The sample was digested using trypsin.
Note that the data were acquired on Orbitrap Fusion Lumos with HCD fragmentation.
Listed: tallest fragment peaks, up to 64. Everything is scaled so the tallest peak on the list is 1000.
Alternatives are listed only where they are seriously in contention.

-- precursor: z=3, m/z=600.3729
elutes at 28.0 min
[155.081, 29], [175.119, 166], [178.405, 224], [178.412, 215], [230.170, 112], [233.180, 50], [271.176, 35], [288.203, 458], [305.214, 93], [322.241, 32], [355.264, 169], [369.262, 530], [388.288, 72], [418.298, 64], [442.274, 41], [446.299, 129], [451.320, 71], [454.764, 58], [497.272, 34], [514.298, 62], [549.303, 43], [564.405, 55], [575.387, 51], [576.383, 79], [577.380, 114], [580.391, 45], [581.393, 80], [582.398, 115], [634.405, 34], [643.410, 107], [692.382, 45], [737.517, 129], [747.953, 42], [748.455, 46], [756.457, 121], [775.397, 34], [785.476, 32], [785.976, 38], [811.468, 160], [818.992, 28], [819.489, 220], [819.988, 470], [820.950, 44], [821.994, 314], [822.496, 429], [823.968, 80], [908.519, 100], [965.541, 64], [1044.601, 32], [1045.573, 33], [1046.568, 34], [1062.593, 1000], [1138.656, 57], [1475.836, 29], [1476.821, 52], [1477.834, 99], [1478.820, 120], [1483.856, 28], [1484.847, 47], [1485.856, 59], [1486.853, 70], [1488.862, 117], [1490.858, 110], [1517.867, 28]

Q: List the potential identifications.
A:
- [TMTpro]-K[TMTpro]PGPPLSPEIR: high, 99%

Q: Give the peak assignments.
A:
175.119	y1
288.203	y2
514.298	y4
811.468	y7
908.519	y8
454.764	y8++
965.541	y9
1062.593	y10
737.517	b1
369.262	b1++
446.299	b3++
643.410	b7++
756.457	b9++
271.176	y2-NH3
497.272	y4-NH3
1045.573	y10-NH3
634.405	b7-H2O++
155.081	int(PG)
549.303	int(PGPPLS)
305.214	tag ion
1046.568	y10-NH3 M+1